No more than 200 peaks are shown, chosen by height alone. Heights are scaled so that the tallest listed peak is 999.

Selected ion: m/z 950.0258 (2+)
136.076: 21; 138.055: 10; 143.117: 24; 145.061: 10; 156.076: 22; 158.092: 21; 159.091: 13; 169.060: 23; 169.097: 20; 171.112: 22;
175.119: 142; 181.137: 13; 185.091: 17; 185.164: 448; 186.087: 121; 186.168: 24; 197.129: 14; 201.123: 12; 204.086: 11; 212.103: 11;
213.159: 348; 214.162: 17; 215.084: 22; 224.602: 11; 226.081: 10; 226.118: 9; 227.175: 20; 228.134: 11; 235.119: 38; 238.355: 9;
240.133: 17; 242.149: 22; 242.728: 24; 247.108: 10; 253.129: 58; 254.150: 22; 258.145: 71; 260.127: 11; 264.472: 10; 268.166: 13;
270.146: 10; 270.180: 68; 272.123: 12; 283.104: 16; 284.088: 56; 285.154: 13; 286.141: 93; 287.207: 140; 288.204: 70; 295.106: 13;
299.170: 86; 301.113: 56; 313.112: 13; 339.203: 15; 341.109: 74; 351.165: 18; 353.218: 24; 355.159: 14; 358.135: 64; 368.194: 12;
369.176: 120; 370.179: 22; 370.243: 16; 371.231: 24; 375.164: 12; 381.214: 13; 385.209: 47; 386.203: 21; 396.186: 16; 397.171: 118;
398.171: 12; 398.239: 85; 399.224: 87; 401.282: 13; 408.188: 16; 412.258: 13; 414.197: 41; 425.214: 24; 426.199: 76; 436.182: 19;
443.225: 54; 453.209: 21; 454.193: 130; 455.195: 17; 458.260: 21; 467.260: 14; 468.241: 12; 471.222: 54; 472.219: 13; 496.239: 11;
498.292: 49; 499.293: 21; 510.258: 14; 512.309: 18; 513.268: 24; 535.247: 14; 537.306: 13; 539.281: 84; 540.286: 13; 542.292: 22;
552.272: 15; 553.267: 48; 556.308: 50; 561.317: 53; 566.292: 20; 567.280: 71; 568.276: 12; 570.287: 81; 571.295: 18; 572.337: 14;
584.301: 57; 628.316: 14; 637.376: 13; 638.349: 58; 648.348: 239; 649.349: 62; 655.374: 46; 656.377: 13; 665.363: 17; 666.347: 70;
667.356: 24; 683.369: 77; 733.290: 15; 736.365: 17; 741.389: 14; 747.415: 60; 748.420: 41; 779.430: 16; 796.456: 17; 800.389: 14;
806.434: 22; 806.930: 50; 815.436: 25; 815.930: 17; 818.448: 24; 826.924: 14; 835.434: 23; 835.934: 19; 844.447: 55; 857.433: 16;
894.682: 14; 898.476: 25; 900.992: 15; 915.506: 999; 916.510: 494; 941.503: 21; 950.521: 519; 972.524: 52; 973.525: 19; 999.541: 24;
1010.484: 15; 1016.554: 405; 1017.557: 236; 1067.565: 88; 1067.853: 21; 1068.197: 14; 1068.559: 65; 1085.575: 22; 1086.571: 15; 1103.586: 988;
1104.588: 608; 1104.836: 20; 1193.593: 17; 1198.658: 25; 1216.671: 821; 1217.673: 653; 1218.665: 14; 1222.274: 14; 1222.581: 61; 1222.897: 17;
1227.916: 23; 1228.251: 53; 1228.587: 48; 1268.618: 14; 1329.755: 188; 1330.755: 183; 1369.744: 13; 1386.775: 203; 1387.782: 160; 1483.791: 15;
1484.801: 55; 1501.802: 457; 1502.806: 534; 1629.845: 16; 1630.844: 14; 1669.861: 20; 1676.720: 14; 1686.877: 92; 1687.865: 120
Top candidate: VIGQN(deam)GILSTPAVSC(cam)IIR (confidence 99%)
Chemical formula: C82H143N23O26S | Monoisotopic mass: 1898.0295 Da | Share of listed intensity explained: 74% | From protein: Phosphoglucomutase-1 (PGM1, P36871) | Location: 87-104 | Protein's organism: Homo sapiens | Order not fixed by the main ion series: V1-I2
Matched peaks:
143.117	int(IG-CO)
158.092	y1-NH3
169.097	int(PA)
171.112	int(IG)
175.119	y1
185.164	a2
186.087	int(GQ)
186.168	a2 isotope
201.123	int(LS)
213.159	b2
214.162	b2 isotope
227.175	int(IL)
240.133	int(AVS-H2O)
258.145	int(AVS)
268.166	int(PAV)
270.146	int(TPA)
270.180	b3
286.141	int(N(deam)GI)
288.204	y2
299.170	int(IGQ)
301.113	int(GQN(deam))
358.135	int(GQN(deam)G)
370.243	a4
371.231	int(GILS)
381.214	b4-NH3
398.239	b4
399.224	int(N(deam)GIL)
401.282	y3
414.197	int(IGQN(deam))
496.239	b5-NH3
513.268	b5
542.292	a6
552.272	b6-H2O
553.267	b6-NH3
561.317	y4
570.287	b6
571.295	b6 isotope
628.316	int(PAVSC(cam)I)
648.348	y5
649.349	y5 isotope
655.374	a7
656.377	a7 isotope
665.363	b7-H2O
666.347	b7-NH3
667.356	b7-NH3 isotope
683.369	b7
747.415	y6
748.420	y6 isotope
779.430	b8-NH3
796.456	b8
806.434	y15-H2O^2
815.436	y15^2
818.448	y7
835.434	y16-NH3^2
835.934	y16-NH3^2 isotope
898.476	y8-NH3
915.506	y8
916.510	y8 isotope
941.503	p-NH3^2
1016.554	y9
1017.557	y9 isotope
1085.575	y10-H2O
1086.571	y10-H2O isotope
1103.586	y10
1104.588	y10 isotope
1198.658	y11-H2O
1216.671	y11
1217.673	y11 isotope
1329.755	y12
1330.755	y12 isotope
1369.744	y13-NH3
1386.775	y13
1387.782	y13 isotope
1483.791	y14-H2O
1501.802	y14
1502.806	y14 isotope
1669.861	y16-NH3
1686.877	y16
1687.865	y16 isotope

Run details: The sample material stems from Homo sapiens. The data were collected using HCD fragmentation.